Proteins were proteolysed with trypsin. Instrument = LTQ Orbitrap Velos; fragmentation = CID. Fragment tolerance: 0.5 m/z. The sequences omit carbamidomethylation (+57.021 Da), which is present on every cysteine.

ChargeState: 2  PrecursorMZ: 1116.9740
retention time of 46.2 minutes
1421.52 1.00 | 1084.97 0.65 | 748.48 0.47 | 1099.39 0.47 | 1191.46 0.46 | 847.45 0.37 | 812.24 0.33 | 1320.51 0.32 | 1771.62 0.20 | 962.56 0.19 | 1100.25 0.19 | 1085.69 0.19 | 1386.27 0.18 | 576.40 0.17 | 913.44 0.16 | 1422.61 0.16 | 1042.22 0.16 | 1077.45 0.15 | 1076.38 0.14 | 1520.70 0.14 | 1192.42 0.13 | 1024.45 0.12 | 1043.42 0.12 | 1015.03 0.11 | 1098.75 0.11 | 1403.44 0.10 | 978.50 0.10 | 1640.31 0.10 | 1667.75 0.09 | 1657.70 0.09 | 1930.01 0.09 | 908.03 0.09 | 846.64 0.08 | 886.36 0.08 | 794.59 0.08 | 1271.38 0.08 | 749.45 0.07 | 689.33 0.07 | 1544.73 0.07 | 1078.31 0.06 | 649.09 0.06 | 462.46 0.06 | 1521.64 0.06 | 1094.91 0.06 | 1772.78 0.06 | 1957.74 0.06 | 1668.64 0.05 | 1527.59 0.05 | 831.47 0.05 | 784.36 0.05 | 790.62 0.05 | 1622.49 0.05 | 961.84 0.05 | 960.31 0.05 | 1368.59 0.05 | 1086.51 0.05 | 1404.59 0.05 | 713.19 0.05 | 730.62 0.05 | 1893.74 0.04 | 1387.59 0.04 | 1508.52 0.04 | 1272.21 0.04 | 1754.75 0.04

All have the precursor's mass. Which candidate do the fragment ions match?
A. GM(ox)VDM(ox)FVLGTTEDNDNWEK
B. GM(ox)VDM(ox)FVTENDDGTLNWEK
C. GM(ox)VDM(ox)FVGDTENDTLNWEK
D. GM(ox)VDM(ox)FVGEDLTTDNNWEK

Answer: B

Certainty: confident
Ion assignments: 576.40 (y4); 689.33 (y5); 847.45 (y7); 962.56 (y8); 1077.45 (y9); 1191.46 (y10); 1320.51 (y11); 1421.52 (y12); 1520.70 (y13); 1667.75 (y14); 908.03 (y15^2+); 1930.01 (y16); 1015.03 (y17^2+); 713.19 (b6); 812.24 (b7); 913.44 (b8); 1042.22 (b9); 1271.38 (b11); 1386.27 (b12); 1544.73 (b14); 1657.70 (b15); 1771.62 (b16); 1957.74 (b17); 1403.44 (y12-H2O); 1024.45 (b9-H2O); 1368.59 (b12-H2O); 1527.59 (b14-NH3); 1754.75 (b16-NH3); 784.36 (a7); 1043.42 (b9 isotope); 1078.31 (y9 isotope); 1192.42 (y10 isotope); 1272.21 (b11 isotope); 1422.61 (y12 isotope); 1521.64 (y13 isotope); 1668.64 (y14 isotope); 1772.78 (b16 isotope)